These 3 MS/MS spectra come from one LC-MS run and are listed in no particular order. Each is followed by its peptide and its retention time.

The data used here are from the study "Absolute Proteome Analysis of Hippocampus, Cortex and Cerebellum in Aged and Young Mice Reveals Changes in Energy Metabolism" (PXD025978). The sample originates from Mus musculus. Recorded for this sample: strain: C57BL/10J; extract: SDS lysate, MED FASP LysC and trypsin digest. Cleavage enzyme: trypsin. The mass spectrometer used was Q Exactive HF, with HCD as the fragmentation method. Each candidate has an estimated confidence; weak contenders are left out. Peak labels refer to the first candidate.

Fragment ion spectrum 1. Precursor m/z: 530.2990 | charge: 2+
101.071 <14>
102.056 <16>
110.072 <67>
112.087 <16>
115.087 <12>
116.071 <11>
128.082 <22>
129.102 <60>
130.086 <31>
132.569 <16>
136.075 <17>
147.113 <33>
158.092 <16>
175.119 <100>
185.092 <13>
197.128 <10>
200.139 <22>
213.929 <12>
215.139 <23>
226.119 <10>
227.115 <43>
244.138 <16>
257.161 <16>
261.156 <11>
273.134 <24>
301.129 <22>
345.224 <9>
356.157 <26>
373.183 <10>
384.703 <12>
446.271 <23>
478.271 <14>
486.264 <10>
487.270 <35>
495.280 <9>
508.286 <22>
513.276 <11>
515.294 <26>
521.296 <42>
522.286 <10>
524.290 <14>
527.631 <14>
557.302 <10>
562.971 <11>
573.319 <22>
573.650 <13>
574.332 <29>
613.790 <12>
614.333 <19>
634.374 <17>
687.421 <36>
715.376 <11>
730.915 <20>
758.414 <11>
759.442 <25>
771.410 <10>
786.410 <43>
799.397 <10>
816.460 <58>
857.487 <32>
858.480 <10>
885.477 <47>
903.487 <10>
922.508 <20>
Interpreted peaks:
| m/z | ion |
|---|---|
| 101.071 | imm(Q) |
| 102.056 | imm(E) |
| 112.087 | imm(R-NH3) |
| 158.092 | y1-NH3 |
| 175.119 | y1 |
| 227.115 | b2-NH3 |
| 244.138 | b2 |
| 257.161 | y2-NH3 |
| 345.224 | y3 |
| 356.157 | b3-NH3 |
| 373.183 | b3 |
| 384.703 | b7-H2O 2+ |
| 446.271 | y4 |
| 478.271 | y8-NH3 2+ |
| 486.264 | b4 |
| 521.296 | p-H2O 2+ |
| 557.302 | y5-NH3 |
| 574.332 | y5 |
| 614.333 | b5 |
| 687.421 | y6 |
| 715.376 | b6 |
| 758.414 | a7 |
| 786.410 | b7 |
| 816.460 | y7 |
| 857.487 | a8 |
| 885.477 | b8 |
Putative peptide: SREIQTAVR (near certain)
RT: 33.5 min

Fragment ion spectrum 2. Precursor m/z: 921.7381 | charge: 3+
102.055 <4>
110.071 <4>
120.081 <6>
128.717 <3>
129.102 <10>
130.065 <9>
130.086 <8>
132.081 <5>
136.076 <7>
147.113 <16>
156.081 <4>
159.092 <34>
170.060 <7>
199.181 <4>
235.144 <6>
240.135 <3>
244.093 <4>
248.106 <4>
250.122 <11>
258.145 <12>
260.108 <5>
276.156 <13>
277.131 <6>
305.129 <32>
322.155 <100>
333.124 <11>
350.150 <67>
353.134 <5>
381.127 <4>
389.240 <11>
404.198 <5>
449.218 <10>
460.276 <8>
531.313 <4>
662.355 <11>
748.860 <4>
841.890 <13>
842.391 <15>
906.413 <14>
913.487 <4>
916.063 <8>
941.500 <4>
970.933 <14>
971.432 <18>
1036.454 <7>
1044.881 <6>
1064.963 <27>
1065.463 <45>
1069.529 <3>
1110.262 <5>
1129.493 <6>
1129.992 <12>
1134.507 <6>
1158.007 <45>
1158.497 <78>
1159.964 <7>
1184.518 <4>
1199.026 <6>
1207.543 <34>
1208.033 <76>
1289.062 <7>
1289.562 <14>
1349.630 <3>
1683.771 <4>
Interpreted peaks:
| m/z | ion |
|---|---|
| 102.055 | imm(E) |
| 120.081 | imm(F) |
| 129.102 | y1-H2O |
| 130.086 | y1-NH3 |
| 136.076 | imm(Y) |
| 147.113 | y1 |
| 159.092 | imm(W) |
| 244.093 | internal GEG |
| 258.145 | y2-H2O |
| 276.156 | y2 |
| 322.155 | a2 |
| 350.150 | b2 |
| 389.240 | y3 |
| 449.218 | b3 |
| 460.276 | y4 |
| 531.313 | y5 |
| 662.355 | y6 |
| 748.860 | y13 2+ |
| 841.890 | y15 2+ |
| 842.391 | y15 2+ 13C |
| 916.063 | p-NH3 3+ |
| 970.933 | y17 2+ |
| 971.432 | y17 2+ 13C |
| 1036.454 | y18 2+ |
| 1064.963 | y19 2+ |
| 1065.463 | y19 2+ 13C |
| 1129.493 | y20 2+ |
| 1129.992 | y20 2+ 13C |
| 1158.007 | y21 2+ |
| 1199.026 | y22-NH3 2+ |
| 1289.062 | y23 2+ |
| 1289.562 | y23 2+ 13C |
| 1349.630 | y12 |
Putative peptide: WYVGEGMEEGEFSEAREDMAALEK (near certain)
RT: 94.0 min

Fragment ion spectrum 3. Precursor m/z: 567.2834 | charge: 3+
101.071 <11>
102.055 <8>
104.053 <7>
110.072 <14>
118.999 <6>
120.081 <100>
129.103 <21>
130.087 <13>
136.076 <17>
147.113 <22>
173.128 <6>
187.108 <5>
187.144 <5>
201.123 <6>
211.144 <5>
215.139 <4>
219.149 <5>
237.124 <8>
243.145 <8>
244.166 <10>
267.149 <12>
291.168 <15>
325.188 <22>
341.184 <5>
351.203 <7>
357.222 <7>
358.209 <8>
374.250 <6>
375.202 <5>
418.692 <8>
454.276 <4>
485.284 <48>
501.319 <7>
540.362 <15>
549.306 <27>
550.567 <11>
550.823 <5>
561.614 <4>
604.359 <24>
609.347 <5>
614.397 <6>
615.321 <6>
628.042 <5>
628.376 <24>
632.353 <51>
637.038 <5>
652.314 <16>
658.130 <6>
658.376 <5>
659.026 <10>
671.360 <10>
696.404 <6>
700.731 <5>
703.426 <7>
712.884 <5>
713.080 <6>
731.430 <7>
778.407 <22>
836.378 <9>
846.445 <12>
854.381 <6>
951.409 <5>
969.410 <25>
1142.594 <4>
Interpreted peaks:
| m/z | ion |
|---|---|
| 101.071 | imm(Q) |
| 120.081 | imm(F) |
| 129.103 | y1-H2O |
| 130.087 | y1-NH3 |
| 147.113 | y1 |
| 173.128 | internal SI-CO |
| 201.123 | internal SI |
| 243.145 | b4 2+ |
| 351.203 | y3 |
| 357.222 | b3 |
| 375.202 | internal QFV |
| 418.692 | y7-H2O 2+ |
| 485.284 | b4 |
| 549.306 | y5 |
| 561.614 | p-NH3 3+ |
| 604.359 | a5 |
| 615.321 | b5-NH3 |
| 632.353 | b5 |
| 652.314 | y6 |
| 703.426 | a6 |
| 731.430 | b6 |
| 836.378 | y7-H2O |
| 846.445 | b7 |
| 854.381 | y7 |
| 951.409 | y8-H2O |
| 969.410 | y8 |
Putative peptide: RSIQFVDW[Oxidation]CPTGFK (very likely)
RT: 82.9 min